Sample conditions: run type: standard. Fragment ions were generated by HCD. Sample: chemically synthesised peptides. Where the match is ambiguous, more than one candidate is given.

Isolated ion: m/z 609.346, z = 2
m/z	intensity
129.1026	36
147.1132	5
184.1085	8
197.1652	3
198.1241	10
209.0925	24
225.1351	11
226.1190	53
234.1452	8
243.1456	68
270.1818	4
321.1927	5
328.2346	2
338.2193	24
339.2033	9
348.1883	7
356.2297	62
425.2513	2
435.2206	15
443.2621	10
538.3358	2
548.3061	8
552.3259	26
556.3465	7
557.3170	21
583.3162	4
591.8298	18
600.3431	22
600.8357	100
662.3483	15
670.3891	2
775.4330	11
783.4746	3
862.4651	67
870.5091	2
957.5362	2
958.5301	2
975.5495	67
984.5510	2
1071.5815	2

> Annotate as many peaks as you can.
ion	m/z
y1	147.1132
y2	234.1452
y3	348.1883
y4	435.2206
y5	548.3061
y6	662.3483
y7	775.4330
y8	862.4651
y9	975.5495
y10(2+)	552.3259
b2	243.1456
b3	356.2297
b4	443.2621
b5	556.3465
b6	670.3891
b7	783.4746
b8	870.5091
b9	984.5510
b10	1071.5815
y1-H2O	129.1026
y9-H2O	957.5362
y9-NH3	958.5301
b2-H2O	225.1351
b2-NH3	226.1190
b3-H2O	338.2193
b3-NH3	339.2033
b4-H2O	425.2513
b5-H2O	538.3358
a3	328.2346
precursor-H2O(2+)	600.3431
precursor-NH3(2+)	600.8357

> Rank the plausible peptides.
NKLSLNLSNSK [0.99]

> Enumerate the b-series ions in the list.
b2, b3, b4, b5, b6, b7, b8, b9 and b10.

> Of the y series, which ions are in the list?
y1, y2, y3, y4, y5, y6, y7, y8, y9 and y10.

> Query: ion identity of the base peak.
m/z 600.8357 is labelled precursor-NH3(2+), which refers to the whole peptide after loss of ammonia.

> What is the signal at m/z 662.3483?
Assignment for m/z 662.3483: y6, i.e. the last 6 residues (NLSNSK), charge 1+.